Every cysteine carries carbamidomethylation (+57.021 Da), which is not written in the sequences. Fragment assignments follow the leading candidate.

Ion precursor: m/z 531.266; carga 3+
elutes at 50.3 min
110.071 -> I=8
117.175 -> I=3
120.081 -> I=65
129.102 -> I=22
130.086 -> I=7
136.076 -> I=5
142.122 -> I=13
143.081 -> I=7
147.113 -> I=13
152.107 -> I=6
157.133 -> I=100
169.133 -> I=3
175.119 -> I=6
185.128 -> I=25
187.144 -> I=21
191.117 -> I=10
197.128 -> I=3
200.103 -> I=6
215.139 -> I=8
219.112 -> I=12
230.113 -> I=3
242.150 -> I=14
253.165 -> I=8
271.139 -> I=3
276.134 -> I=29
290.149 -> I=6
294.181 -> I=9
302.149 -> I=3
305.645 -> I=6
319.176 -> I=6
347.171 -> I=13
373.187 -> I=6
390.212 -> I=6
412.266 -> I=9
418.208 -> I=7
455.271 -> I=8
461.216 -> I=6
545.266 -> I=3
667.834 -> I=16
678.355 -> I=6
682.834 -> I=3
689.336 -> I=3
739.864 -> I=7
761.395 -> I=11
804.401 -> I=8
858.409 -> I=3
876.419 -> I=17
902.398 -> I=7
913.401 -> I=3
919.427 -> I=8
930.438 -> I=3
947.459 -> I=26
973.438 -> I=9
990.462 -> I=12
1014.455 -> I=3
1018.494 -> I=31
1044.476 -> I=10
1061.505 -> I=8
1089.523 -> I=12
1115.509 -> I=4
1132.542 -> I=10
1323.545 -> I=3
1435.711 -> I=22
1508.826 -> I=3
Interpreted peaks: 110.071 is Imm-H; 120.081 is Imm-F; 129.102 is y1-H2O; 130.086 is y1-NH3; 143.081 is internal AA; 147.113 is y1; 157.133 is a2; 185.128 is b2; 191.117 is internal AF-CO; 219.112 is internal AF; 242.150 is b3; 276.134 is internal GAF; 290.149 is internal AFA; 347.171 is internal GAFA; 455.271 is y3; 804.401 is y6; 902.398 is y7-NH3; 919.427 is y7; 973.438 is y8-NH3; 990.462 is y8; 1044.476 is y9-NH3; 1061.505 is y9; 1115.509 is y10-NH3; 1132.542 is y10
Top candidate: AIGAFAAADSFDHK(carb)K
Assignment confidence: 0.40
Alternative assignments: none
Precursor neutral mass: 1590.776 Da

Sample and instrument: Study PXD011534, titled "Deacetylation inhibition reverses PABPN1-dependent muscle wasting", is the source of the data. The sample material stems from Mus musculus. Experimental condition: genotype: PABPN1 knockdown (shRNA); extract: acetyl-lysine peptide enrichment. Protein cleavage by trypsin. Spectra from Q Exactive.